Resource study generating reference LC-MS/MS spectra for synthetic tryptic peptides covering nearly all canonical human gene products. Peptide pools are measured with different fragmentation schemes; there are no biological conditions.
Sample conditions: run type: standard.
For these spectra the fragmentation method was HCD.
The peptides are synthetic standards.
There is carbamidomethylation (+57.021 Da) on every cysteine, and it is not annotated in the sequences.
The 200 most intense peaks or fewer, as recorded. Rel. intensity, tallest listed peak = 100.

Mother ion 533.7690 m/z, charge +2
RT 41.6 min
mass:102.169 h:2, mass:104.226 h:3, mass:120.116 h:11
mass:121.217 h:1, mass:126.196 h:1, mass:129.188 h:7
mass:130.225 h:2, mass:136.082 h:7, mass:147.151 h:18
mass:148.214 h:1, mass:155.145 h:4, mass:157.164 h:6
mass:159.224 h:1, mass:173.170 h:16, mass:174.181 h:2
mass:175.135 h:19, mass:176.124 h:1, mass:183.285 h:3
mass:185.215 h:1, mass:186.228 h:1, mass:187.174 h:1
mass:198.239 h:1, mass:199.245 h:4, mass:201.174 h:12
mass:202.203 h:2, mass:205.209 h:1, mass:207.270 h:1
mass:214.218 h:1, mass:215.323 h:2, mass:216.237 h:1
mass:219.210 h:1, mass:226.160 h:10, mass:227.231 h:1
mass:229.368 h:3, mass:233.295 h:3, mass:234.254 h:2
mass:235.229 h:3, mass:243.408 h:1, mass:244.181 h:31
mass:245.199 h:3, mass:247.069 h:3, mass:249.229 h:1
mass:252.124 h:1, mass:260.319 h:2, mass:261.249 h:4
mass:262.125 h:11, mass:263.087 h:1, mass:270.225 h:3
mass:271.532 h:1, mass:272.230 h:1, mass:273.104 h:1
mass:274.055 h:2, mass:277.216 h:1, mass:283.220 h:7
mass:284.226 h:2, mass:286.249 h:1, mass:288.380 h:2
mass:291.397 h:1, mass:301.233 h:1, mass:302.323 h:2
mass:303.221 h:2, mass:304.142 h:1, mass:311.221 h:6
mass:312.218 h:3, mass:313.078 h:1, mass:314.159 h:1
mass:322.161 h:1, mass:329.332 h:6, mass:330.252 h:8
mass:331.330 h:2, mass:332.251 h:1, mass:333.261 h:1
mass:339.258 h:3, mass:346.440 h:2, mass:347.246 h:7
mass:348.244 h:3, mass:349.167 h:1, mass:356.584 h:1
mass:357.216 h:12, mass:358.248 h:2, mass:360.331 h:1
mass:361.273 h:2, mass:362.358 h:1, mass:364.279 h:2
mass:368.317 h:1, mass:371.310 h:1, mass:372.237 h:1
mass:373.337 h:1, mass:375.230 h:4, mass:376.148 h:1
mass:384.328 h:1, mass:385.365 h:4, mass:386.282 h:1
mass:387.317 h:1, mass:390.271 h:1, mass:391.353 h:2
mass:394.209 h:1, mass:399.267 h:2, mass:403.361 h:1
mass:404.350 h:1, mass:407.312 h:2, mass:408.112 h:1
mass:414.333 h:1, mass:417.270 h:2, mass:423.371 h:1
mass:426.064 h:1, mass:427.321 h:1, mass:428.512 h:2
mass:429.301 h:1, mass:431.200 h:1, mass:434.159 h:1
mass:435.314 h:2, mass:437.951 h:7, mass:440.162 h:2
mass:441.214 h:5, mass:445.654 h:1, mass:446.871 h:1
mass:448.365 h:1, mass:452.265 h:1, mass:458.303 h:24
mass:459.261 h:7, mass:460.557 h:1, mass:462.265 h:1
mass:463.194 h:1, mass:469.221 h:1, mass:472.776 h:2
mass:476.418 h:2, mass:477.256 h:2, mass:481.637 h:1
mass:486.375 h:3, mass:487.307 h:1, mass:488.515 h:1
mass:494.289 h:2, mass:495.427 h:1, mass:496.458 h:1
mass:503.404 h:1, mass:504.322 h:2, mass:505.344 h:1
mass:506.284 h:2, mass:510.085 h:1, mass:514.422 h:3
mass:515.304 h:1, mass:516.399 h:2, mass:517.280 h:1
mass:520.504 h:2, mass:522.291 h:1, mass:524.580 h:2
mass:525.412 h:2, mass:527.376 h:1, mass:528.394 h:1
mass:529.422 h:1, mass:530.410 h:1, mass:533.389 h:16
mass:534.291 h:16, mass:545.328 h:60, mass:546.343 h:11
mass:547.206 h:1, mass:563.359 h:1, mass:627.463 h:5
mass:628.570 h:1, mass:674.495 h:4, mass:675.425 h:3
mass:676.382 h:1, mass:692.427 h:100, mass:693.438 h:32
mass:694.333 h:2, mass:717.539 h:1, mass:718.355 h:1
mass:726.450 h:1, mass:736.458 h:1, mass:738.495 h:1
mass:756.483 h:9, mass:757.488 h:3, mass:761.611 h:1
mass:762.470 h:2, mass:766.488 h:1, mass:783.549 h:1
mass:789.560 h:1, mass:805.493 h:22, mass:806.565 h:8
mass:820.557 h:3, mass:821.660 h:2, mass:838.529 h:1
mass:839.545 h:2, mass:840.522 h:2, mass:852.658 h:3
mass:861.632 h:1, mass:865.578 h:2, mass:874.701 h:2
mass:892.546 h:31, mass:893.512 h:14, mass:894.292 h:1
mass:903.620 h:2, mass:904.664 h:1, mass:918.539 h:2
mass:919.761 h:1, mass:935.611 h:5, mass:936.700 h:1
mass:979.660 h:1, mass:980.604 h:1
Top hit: SSSLFSPWR
Estimated confidence: 60%
Measured neutral mass: 1065.523 Da
Fragment matches:
y6-H2O^2: 394.209